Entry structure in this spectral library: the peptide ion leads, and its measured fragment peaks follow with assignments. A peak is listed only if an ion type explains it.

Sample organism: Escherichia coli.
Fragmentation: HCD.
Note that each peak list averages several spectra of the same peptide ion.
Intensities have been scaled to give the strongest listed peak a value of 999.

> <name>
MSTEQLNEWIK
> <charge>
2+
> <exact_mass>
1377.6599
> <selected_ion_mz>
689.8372
M/Z,rel_int,annotation
101.07,261,immonium Q
102.06,158,immonium E
104.05,999,immonium M
129.10,571,y1-H2O
130.09,387,y1-NH3
147.11,719,y1
159.09,219,immonium W
191.09,544,a2
201.07,207,b2-H2O
219.08,386,b2
260.20,282,y2
302.12,443,b3-H2O
446.28,369,y3
802.45,602,y6
913.48,351,y7-NH3
930.51,464,y7
1059.55,327,y8
1160.60,278,y9
1247.63,241,y10
Confidence in the match: 99%

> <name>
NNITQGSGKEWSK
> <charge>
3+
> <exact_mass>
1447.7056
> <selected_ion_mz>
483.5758
M/Z,rel_int,annotation
101.07,154,immonium Q
102.06,142,immonium E
129.10,617,y1-H2O
130.09,248,y1-NH3
147.11,411,y1
212.07,322,b2-NH3
229.09,508,b2
234.15,207,y2
420.22,162,y3
439.72,288,y8^2+
494.75,296,y9-H2O^2+
495.24,655,y9-NH3^2+
503.75,276,y9^2+
545.27,110,y10-H2O^2+
549.27,150,y4
554.27,999,y10^2+
610.82,204,y11^2+
734.38,129,y6
821.41,131,y7
878.44,681,y8
989.47,137,y9-NH3
Confidence in the match: 99%

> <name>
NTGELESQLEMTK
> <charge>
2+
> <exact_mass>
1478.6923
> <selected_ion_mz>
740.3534
M/Z,rel_int,annotation
129.10,185,y1-H2O
130.09,102,y1-NH3
141.07,56,int. TG-H2O
147.11,207,y1
159.08,120,int. TG
187.07,122,int. GE
188.10,647,a2
198.09,158,b2-H2O
199.07,150,b2-NH3
216.10,999,b2
230.15,56,y2-H2O
248.16,255,y2
255.11,129,b3-H2O
256.09,88,b3-NH3
270.11,56,int. TGE-H2O
273.12,126,b3
288.12,169,int. TGE
300.16,87,int. GEL
327.13,69,int. ESQ-H2O
329.18,62,int. SQL
345.14,49,int. ESQ
374.17,80,a4
379.20,322,y3
384.15,153,b4-H2O
385.14,143,b4-NH3
401.20,50,int. TGEL
402.16,223,b4
490.23,91,y4-H2O
508.24,302,y4
621.33,255,y5
626.28,50,b6-H2O
732.36,62,y6-NH3
749.39,98,y6
836.42,657,y7
947.45,150,y8-H2O
965.46,623,y8
1078.55,519,y9
1207.59,120,y10
1264.61,499,y11
Confidence in the match: 99%